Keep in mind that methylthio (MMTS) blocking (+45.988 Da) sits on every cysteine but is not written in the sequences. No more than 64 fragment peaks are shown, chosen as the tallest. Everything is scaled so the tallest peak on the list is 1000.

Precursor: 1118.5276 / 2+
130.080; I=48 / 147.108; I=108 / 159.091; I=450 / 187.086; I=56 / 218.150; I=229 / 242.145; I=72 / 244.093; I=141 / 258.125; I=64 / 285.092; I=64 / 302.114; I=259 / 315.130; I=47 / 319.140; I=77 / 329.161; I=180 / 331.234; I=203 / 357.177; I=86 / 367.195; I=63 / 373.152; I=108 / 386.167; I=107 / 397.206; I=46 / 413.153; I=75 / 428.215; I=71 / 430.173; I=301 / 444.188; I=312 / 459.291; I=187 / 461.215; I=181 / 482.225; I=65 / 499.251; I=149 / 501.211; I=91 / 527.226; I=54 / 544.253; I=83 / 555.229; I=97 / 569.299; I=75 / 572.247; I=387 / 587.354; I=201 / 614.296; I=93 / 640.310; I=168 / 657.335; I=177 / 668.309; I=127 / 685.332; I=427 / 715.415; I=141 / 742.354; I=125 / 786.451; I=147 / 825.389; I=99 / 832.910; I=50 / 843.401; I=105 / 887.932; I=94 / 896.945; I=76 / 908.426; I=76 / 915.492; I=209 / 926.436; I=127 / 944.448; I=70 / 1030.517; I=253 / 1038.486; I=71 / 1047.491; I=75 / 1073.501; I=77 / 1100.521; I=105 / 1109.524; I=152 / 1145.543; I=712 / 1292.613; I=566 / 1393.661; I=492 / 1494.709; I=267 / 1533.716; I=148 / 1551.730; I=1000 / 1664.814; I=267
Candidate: AAWDQLGTTFN(+0.98)DEAQQQLAK (0.99)
Molecular formula: C97H146N26O35 | Monoisotopic mass: 2235.0444 Da | Mass error: -1.7 ppm | Explained intensity: 83% | Bonds covered: 17 of 19 | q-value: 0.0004 | Observed mass: 2235.041 Da | Order taken from the database: A19-K20
Assignments:
immonium W: 159.091
y2: 218.150
int(DQ): 244.093
int(AW): 258.125
int(WD): 302.114
b3: 329.161
y3: 331.234
int(DQL): 357.177
int(AWD): 373.152
int(WDQ): 430.173
b4: 444.188
y4: 459.291
int(AWDQ): 501.211
a5: 544.253
b5: 572.247
y5: 587.354
a6: 657.335
b6-NH3: 668.309
b6: 685.332
y6: 715.415
b7: 742.354
y7: 786.451
b8-H2O: 825.389
y15^2: 832.910
b8: 843.401
y16-H2O^2: 887.932
y16^2: 896.945
y8: 915.492
b9-H2O: 926.436
b9: 944.448
y9: 1030.517
y18-H2O^2: 1038.486
y18^2: 1047.491
b10-H2O: 1073.501
p-H2O^2: 1109.524
y10: 1145.543
y11: 1292.613
y12: 1393.661
y13: 1494.709
y14-H2O: 1533.716
y14: 1551.730
y15: 1664.814

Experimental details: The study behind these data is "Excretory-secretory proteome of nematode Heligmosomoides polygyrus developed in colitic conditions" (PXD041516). Sample species: Heligmosomoides polygyrus bakeri. The sample: material: excretory-secretory products; time: L4 stage (6 days post infection). The digestion used trypsin. The instrument in this experiment was LTQ Orbitrap Elite.